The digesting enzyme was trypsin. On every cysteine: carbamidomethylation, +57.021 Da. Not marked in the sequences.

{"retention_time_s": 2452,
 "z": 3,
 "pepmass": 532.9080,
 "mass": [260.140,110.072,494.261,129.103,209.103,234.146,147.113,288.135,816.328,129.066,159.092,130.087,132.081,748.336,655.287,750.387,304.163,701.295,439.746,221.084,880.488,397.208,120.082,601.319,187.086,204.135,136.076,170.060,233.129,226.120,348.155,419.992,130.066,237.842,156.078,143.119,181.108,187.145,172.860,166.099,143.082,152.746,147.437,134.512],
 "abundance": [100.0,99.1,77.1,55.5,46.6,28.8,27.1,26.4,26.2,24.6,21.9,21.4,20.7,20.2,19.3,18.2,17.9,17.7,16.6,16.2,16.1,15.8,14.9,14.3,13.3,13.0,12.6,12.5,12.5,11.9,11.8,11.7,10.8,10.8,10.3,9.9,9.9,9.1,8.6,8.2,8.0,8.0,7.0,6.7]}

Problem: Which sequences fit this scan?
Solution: TWDERYDHPYSK
Estimated probability: 0.99
Lower-ranked matches: none

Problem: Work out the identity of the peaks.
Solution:
110.072 → imm H
129.103 → y1-H2O
130.087 → y1-NH3
136.076 → imm Y
147.113 → y1
159.092 → imm W
234.146 → y2
260.140 → a2
288.135 → b2
348.155 → PYS internal
397.208 → y3
494.261 → y4
655.287 → y10++
748.336 → y11++

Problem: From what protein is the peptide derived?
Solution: NADH-quinone oxidoreductase subunit N (nuoN, A0AAE7TRH1, Helicobacter pylori), residues 359 to 370.

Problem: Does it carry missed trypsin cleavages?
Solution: Missed cleavage count: 1; located after R5.

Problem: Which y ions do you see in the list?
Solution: y1, y2, y3, y4, y10 and y11.

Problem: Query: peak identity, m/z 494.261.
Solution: You are looking at y4 at m/z 494.261, which corresponds to the last 4 residues (PYSK), charge 1+.